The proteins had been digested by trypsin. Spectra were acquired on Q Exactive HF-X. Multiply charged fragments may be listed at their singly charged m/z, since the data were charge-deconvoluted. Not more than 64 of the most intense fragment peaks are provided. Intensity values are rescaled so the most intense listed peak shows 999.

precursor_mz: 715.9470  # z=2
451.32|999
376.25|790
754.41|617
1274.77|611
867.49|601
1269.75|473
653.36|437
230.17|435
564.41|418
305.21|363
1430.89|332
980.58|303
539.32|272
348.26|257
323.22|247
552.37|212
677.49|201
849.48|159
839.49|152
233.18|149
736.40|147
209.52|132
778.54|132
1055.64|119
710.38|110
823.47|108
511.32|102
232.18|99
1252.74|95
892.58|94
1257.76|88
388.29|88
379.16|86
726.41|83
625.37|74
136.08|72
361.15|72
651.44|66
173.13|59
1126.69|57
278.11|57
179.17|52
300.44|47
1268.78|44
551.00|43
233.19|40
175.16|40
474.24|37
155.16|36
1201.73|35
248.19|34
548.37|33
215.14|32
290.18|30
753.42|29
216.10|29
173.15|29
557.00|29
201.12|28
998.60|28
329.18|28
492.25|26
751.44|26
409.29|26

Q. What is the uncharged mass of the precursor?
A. 1429.879 Da, which is the difference m/z − 1.00728 multiplied by 2.

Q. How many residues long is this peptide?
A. Residues: 7.

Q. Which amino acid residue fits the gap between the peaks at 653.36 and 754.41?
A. Observed difference: 101.05. Matching residue: threonine (T). Residue mass: 101.05.

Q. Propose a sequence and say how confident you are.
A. (tmtpro)-AYNTLIK(tmtpro), 99%

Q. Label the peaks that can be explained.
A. y(1) at 451.32; y(2) at 564.41; y(3) at 677.49; y(4) at 778.54; y(5) at 892.58; y(6) at 1055.64; b(1) at 376.25; b(2) at 539.32; b(3) at 653.36; b(4) at 754.41; b(5) at 867.49; b(6) at 980.58; b(4)-H2O at 736.40; b(5)-H2O at 849.48; a(1) at 348.26; a(2) at 511.32; a(3) at 625.37; a(4) at 726.41; a(5) at 839.49; prec at 1430.89; int(TL) at 215.14; int(NT) at 216.10; int(YN) at 278.11; int(NTL) at 329.18; int(YNT-H2O) at 361.15; int(YNT) at 379.16; int(YNTL) at 492.25; Y immonium at 136.08; intact tag at 305.21